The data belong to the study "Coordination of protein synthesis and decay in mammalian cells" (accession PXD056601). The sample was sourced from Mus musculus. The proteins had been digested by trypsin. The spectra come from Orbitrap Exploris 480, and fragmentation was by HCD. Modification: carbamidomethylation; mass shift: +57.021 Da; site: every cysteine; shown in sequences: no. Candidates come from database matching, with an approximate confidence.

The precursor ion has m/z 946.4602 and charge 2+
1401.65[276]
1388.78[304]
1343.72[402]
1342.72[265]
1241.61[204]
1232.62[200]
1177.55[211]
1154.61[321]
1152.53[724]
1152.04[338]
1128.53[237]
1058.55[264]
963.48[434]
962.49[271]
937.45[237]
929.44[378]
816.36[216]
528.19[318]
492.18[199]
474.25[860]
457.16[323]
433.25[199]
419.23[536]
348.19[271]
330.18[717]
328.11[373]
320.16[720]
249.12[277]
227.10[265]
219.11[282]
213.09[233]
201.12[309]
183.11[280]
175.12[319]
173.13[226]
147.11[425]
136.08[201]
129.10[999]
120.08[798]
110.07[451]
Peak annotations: {"y1 +K": 147.11, "y9": 963.48, "b6": 816.36, "b7 +L": 929.44, "y1-18": 129.10, "y10-18": 1058.55, "precursor-18(2+)": 937.45, "immonium H": 110.07, "immonium Y": 136.08}
Match: EKEEYHLADLASLMDK, probability 55%; else another sequence or form, probability 45%